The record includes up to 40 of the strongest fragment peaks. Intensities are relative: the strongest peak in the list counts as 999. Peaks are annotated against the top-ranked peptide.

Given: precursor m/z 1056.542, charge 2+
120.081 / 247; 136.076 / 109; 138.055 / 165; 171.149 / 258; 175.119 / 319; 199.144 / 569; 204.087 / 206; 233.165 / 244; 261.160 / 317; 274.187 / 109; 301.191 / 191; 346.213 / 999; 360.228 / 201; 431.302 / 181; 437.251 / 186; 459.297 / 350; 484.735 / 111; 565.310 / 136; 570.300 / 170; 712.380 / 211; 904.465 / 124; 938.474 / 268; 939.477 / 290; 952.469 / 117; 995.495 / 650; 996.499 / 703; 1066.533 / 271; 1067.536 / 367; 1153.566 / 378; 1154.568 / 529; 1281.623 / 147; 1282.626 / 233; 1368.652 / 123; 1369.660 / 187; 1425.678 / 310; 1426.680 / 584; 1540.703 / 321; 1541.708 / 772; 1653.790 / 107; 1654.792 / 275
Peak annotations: 175.119 is y1+ | 274.187 is y2+ | 437.251 is y3+ | 565.310 is y4+ | 712.380 is y5+ | 938.474 is y7+ | 995.495 is y8+ | 1066.533 is y9+ | 1153.566 is y10+ | 1281.623 is y11+ | 1368.652 is y12+ | 1425.678 is y13+ | 1540.703 is y14+ | 1653.790 is y15+ | 199.144 is b2+ | 346.213 is b3+ | 459.297 is b4+ | 171.149 is a2+ | 431.302 is a4+ | 233.165 is int. FL-CO | 261.160 is int. FL | 360.228 is int. VFL | 120.081 is Imm-F | 136.076 is Imm-Y | 939.477 is y7+ isotope | 996.499 is y8+ isotope | 1154.568 is y10+ isotope | 1369.660 is y12+ isotope
Possible sequences:
- VVFLIDGSQSAGPEFQYVR (confidence 0.99)
Elemental formula: C97H146N24O29
Matched intensity: 72%
From protein: Collagen alpha-3(VI) chain (COL6A3, P12111)
Observed mass: 2111.069 Da
Residues whose order the peaks leave open: P13-E14

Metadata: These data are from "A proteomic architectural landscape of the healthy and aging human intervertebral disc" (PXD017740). The biological material was derived from Homo sapiens. The sample: material: intervertebral disc; extract: 4M guanidine hydrochloride extract, tryptic peptides; fraction: high pH reversed-phase fraction 2. Proteins were subjected to digestion with trypsin. Mass spectrometer Orbitrap Fusion Lumos, fragmentation HCD.